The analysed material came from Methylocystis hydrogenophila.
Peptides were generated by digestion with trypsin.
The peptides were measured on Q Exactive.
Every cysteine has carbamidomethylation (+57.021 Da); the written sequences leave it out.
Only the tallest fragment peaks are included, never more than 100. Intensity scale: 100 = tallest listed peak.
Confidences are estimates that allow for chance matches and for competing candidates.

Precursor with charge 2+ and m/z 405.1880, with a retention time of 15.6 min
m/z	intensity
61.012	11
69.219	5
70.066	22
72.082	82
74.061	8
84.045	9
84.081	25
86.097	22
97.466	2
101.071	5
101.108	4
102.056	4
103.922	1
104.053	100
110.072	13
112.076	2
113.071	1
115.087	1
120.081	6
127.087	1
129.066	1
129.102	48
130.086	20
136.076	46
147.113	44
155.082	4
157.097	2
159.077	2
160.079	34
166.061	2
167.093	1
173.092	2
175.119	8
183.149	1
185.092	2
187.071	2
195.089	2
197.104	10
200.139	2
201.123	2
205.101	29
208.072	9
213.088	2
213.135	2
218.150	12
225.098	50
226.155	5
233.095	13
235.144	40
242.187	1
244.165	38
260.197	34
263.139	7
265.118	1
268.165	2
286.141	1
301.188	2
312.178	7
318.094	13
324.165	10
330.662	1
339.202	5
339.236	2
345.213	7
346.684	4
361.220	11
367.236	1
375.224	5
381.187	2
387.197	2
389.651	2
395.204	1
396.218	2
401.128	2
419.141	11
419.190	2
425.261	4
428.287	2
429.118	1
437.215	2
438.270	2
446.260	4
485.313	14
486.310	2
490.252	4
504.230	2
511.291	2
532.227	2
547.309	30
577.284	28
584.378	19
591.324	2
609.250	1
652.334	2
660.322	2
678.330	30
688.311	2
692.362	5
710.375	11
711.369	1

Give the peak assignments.
immonium T = 74.061, immonium K-NH3 = 84.081, immonium L/I = 86.097, immonium K = 101.108, immonium M = 104.053, y1-H2O = 129.102, y1-NH3 = 130.086, y1 = 147.113, a2 = 205.101, b2 = 233.095, y2-H2O = 242.187, y2 = 260.197, internal-SDD = 318.094, y6-H2O 2+ = 330.662, y3 = 375.224, internal-TSDD = 419.141, y4 = 490.252, y5 = 577.284, y6-H2O = 660.322, y6 = 678.330

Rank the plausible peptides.
MTSDDLK
Confidence: 0.99
Further peaks fit a co-eluting peptide: VYTTTPK, charge 2, m/z 405.22; its peaks: y2 = 244.165, b2 = 263.139, y3 = 345.213, y4 = 446.260, y5 = 547.309, y6 = 710.375